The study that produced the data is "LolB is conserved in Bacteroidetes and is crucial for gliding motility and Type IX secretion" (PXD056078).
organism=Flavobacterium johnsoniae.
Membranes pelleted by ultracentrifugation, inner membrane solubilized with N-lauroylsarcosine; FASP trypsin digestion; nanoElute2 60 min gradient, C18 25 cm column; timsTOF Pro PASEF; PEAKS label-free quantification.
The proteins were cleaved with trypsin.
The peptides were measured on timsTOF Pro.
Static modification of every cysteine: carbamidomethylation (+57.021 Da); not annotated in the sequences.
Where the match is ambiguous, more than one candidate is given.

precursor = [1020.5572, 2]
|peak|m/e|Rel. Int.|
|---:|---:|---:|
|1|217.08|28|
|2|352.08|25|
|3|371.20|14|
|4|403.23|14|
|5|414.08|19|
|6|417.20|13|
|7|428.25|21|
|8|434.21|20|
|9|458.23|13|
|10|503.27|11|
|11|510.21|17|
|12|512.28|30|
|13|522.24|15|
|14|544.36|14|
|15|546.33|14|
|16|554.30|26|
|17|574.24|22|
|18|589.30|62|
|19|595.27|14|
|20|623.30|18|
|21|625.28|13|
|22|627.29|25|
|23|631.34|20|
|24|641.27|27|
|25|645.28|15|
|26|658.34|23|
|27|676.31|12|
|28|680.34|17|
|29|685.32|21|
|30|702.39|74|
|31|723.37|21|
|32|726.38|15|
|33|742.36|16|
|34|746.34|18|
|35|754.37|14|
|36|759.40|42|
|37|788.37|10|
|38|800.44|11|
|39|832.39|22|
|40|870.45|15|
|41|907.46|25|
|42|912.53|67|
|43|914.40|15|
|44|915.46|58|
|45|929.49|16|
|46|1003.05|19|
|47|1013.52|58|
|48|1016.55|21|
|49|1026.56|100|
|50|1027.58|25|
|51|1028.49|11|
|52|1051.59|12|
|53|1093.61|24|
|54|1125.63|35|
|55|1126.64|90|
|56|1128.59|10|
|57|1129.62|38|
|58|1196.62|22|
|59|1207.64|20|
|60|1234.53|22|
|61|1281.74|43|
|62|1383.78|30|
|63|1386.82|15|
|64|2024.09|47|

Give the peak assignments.
ion	m/z
y3 +EVR	403.23
y4 +W	589.30
y5 +I	702.39
y7 +PL	912.53
y8 +N	1026.56
y9 +V	1125.63
y11 +GV	1281.74
b4	417.20
b6 +QL	658.34
b7 +T	759.40
b11	1128.59
b7-NH3	742.36
b12-H2O	1207.64

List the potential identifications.
SSLEQLTGVVNPLIWEVR (high, 99%)

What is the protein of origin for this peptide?
Starch-binding associating with outer membrane (SAMN05444388_102377, A0A1M5J402), residues 463 to 480.

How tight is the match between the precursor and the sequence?
Computed m/z 1020.5598, giving -2.6 ppm error.

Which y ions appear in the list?
y3, y4, y5, y7, y8, y9 and y11.

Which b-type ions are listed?
b4, b6, b7 and b11.